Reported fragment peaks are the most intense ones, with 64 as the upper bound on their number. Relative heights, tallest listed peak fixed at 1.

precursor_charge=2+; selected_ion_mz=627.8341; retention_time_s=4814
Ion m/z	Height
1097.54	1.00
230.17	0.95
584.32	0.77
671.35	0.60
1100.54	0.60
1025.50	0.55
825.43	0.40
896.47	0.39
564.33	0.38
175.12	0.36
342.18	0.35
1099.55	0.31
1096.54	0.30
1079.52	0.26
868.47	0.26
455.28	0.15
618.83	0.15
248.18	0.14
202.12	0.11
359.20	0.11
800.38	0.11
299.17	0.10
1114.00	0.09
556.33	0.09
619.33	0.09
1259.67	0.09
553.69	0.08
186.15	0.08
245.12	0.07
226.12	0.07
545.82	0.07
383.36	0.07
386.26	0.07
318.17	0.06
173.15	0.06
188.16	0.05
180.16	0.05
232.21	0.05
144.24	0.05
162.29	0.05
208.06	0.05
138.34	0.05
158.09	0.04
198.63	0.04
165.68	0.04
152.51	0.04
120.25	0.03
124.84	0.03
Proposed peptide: (tmt)-PQESPGAPSR [99%]
Mods: a TMT 6/10/11-plex tag on the N-terminus
Elemental formula: C50[13C]4H88N15[15N]O18
Explained intensity: 50%
Bond coverage: 6 of 9
Protein: Protein FAM162A (FAM162A, Q96A26)
Protein positions: 44-53
Taxon: Homo sapiens
Measured neutral mass: 1253.654 Da
Stretches of unproven order: P1-Q2, P5-G6, P8-S9
Ion assignments: 158.09 y1-NH3, 175.12 y1, 226.12 internal PGA, 230.17 tag ion, 245.12 y2-NH3, 342.18 y3-NH3, 359.20 y3, 455.28 b2, 556.33 a3, 584.32 b3, 618.83 parent-H2O 2+, 619.33 parent-NH3 2+, 671.35 b4, 800.38 y8, 825.43 b6, 868.47 a7, 896.47 b7

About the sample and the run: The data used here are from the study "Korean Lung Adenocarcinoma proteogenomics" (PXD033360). Biological source: Homo sapiens. Sample conditions: material: lung tissue; clinical group: never-smoker lung adenocarcinoma without EGFR or ALK alteration; extract: tryptic peptides, high-pH reversed-phase fraction, global proteome; fraction: 15. Digested with trypsin. Peptides were fragmented with HCD and the spectra were recorded on Q Exactive.